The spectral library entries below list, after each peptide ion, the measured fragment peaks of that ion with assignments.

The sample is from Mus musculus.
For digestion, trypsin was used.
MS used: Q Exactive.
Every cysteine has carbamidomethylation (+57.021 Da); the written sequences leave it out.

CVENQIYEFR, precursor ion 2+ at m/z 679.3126
133.0429 92 a1
136.0755 123 imm. Y
141.1020 91
143.1177 198
158.0922 36 y1-NH3
161.0377 40
169.0971 53
175.1187 136 y1
187.0897 68
190.0971 18
197.1645 37
214.1001 53
215.0845 188
226.0814 75 internal EN-H2O
229.1175 29 internal VE
232.1109 999 a2
240.1701 138
242.1857 150
243.1085 60 internal NQ
244.0926 17 internal EN
260.1058 238 b2
268.1651 75
293.1127 37 internal YE
305.1601 68 y2-NH3
322.1866 358 y2
337.1133 32
354.1396 59 internal ENQ-H2O
355.1241 28
356.1937 23 internal NQI
371.1369 17 b3-H2O
372.1498 47 internal ENQ
389.1476 100 b3
399.2224 36
451.2296 116 y3
503.1906 49 b4
540.2877 17
589.2451 32
597.2666 40 y4-NH3
614.2229 39 b5-NH3
614.2919 371 y4
662.3673 18
707.3842 32
724.4097 133
727.3752 294 y5
774.4495 28
838.3983 59
855.4331 142 y6
925.4821 55
952.4520 74 y7-NH3
958.4263 44
959.4267 45
969.4767 380 y7
1063.4778 28
1069.4564 36
1080.5074 90 y8-H2O
1081.4979 171 y8-NH3
1087.4669 196
1088.5698 117
1089.5546 122
1098.5194 756 y8
1109.4907 71
1186.5350 54
1197.5881 42 y9
1202.6328 45
Posterior probability: 0.99

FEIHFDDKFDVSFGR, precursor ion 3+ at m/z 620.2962
158.0922 63 y1-NH3
201.1228 119
229.1172 109
235.1069 80 internal SF
243.1339 118 internal EI
249.1224 338 a2
251.1498 123 internal IH
261.0899 100
263.1017 91 internal FD
277.1176 391 b2
285.1330 107 internal HF
379.2074 112 y3
450.2120 98
466.2401 639 y4
499.2643 101 a4
527.2585 134 b4
565.3073 741 y5
666.8121 135 y11^2
680.3341 999 y6
735.3408 176 y12^2
735.8404 320
771.2328 121
827.4057 558 y7
1091.8275 120
1185.5527 132 y10
1332.6244 138 y11
Posterior probability: 0.99

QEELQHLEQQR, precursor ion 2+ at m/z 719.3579
166.8117 93
240.0977 132 b2-H2O
370.1248 188 b3-NH3
431.2380 131 y3
560.2786 221 y4
673.3629 737 y5
702.8293 179
710.3546 751 prec-H2O^2
710.8470 999 prec-NH3^2
810.4230 795 y6
938.4808 231 y7
1097.8219 165
Posterior probability: 0.99